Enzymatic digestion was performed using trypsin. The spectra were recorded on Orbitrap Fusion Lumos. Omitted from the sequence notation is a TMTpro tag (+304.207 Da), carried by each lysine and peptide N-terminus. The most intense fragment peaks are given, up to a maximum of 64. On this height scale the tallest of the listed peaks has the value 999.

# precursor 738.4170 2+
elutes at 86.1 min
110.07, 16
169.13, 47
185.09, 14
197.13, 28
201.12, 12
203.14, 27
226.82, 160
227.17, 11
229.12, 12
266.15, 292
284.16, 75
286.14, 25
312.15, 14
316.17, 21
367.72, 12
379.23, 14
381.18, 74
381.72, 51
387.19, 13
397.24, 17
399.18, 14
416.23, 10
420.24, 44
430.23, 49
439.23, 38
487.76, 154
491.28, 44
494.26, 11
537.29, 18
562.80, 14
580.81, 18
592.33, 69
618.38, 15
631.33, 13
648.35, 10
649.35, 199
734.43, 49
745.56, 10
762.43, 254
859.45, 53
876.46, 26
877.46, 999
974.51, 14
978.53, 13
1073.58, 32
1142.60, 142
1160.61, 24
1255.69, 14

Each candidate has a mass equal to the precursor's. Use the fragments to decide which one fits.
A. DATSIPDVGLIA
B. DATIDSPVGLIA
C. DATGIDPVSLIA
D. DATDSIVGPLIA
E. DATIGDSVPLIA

C (DATGIDPVSLIA). Matched b and y ions stand at 5 for A, 5 for B, 10 for C, 5 for D and 7 for E.

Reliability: high, 99%
What each peak is: 203.14 -> y2 | 420.24 -> b1 | 491.28 -> b2 | 592.33 -> b3 | 649.35 -> b4 | 762.43 -> b5 | 877.46 -> b6 | 974.51 -> b7 | 1073.58 -> b8 | 1160.61 -> b9 | 631.33 -> b4-H2O | 859.45 -> b6-H2O | 1142.60 -> b9-H2O | 1255.69 -> b10-H2O | 734.43 -> a5 | 169.13 -> internal-PV-CO | 197.13 -> internal-PV | 201.12 -> internal-SL | 227.17 -> internal-LI | 229.12 -> internal-ID | 266.15 -> internal-PVS-H2O | 284.16 -> internal-PVS | 286.14 -> internal-GID | 312.15 -> internal-DPV | 387.19 -> internal-TGID | 397.24 -> internal-PVSL | 399.18 -> internal-DPVS